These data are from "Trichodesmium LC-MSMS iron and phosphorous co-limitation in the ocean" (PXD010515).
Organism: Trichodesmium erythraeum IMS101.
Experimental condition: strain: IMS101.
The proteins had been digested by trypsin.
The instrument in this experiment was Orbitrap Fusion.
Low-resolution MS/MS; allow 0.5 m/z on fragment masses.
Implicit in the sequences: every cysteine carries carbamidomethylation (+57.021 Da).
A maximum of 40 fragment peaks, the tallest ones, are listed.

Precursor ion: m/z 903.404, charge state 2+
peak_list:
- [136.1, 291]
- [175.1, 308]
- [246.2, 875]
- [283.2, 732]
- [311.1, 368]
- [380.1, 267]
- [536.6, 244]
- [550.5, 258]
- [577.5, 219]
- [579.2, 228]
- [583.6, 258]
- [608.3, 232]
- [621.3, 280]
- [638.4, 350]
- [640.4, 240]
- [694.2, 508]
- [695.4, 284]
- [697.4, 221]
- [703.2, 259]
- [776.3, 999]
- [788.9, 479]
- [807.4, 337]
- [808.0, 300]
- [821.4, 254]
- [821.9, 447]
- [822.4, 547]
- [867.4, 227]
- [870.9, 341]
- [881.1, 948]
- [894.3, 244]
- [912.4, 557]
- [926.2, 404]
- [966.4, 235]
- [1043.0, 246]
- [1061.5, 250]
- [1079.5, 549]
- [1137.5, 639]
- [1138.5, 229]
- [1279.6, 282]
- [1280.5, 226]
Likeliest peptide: YFSEAEEQKFEGDAR
ID confidence: near certain, 99%
Mods: none; Elemental formula: C79H112N20O29; Monoisotopic mass: 1804.7904 Da; Share of listed intensity explained: 42%; Bonds covered: 8 of 14; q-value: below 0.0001; Source protein: Uncharacterized protein (Tery_3158, Q10ZN8); Location: 358-372; Neutral mass: 1804.793 Da; Stretches of unproven order: S3-E4, A5-E6, E7-Q8, F10-D13
Fragment annotation: y1 (175.1); y2 (246.2); a2 (283.2); b2 (311.1); b3-H2O (380.1); y11^2 (640.4); y6 (694.2); y6 iso1 (695.4); y14^2 (821.9); y7 (822.4); precursor-H2O^2 (894.3); b8-H2O (966.4); y9-H2O (1061.5); y9 (1079.5); y11 (1279.6); y11 iso1 (1280.5)